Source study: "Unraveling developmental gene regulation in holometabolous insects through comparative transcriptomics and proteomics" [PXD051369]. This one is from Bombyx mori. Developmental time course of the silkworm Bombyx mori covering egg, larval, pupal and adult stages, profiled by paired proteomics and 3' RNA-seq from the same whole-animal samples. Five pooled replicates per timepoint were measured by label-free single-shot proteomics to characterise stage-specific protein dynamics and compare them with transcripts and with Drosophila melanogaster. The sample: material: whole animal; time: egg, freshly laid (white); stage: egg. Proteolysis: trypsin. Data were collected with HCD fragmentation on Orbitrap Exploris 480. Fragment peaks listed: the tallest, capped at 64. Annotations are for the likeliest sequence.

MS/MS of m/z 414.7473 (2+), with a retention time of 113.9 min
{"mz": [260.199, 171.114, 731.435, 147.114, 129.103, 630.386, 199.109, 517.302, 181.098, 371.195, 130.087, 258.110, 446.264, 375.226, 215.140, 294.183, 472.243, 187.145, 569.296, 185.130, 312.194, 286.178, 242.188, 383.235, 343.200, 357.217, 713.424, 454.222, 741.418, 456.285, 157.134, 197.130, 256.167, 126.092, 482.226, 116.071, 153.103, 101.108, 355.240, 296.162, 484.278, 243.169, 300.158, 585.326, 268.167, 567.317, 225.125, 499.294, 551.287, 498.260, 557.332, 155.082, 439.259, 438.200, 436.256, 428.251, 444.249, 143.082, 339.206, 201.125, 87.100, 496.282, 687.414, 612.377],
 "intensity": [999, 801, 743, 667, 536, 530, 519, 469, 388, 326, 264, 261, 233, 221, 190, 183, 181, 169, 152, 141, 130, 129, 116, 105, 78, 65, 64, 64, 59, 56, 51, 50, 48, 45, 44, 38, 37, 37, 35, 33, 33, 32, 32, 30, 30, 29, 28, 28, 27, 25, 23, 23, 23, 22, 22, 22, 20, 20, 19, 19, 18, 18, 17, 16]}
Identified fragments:
147.11,y1
260.20,y2
375.23,y3
446.26,y4
517.30,y5
630.39,y6
731.44,y7
199.11,b2
312.19,b3
383.24,b4
569.30,b6
129.10,y1-H2O
130.09,y1-NH3
242.19,y2-H2O
243.17,y2-NH3
357.22,y3-H2O
428.25,y4-H2O
499.29,y5-H2O
612.38,y6-H2O
713.42,y7-H2O
181.10,b2-H2O
294.18,b3-H2O
436.26,b5-H2O
551.29,b6-H2O
171.11,a2
143.08,internal-AA
157.13,internal-LA-CO
185.13,internal-LA
187.15,internal-TL-CO
197.13,internal-TL-H2O
215.14,internal-TL
256.17,internal-LAA
258.11,internal-AAD
268.17,internal-TLA-H2O
286.18,internal-TLA
300.16,internal-ADL
371.20,internal-LAAD
101.11,K immonium
Sequence: PTLAADLK (99%)
Monoisotopic mass: 827.4753 Da
Error: +5.8 ppm
Explained intensity: 90%
Cleavages seen: 7 of 7
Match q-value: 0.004